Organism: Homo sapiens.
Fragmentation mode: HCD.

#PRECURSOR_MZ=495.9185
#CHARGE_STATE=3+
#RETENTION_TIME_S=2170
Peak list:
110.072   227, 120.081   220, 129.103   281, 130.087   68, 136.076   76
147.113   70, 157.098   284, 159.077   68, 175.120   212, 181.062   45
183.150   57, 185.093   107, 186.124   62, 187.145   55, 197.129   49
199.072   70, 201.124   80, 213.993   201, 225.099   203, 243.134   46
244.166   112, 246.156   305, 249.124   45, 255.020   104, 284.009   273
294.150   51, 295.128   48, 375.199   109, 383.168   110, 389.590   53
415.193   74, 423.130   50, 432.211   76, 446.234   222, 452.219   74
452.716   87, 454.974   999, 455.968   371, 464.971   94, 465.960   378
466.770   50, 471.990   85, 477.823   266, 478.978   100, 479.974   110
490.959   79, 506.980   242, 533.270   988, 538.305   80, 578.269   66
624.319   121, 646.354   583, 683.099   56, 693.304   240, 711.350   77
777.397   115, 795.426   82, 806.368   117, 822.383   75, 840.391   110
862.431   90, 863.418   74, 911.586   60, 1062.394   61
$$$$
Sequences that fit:
- SHSALQSELSAEAR | 99%
Modifications: none | Elemental formula: C60H100N20O24 | Taxon: Homo sapiens | Precursor neutral mass: 1484.734 Da | Stretches of unproven order: S1-H2, S3-A4, L5-Q6
Annotation:
533.270 y5
646.354 y6
246.156 y2
110.072 H immonium
446.234 y4
175.120 y1
225.099 b2
624.319 b6
383.168 b4
840.391 b8
375.199 y3
862.431 y8
711.350 b7
822.383 b8-H2O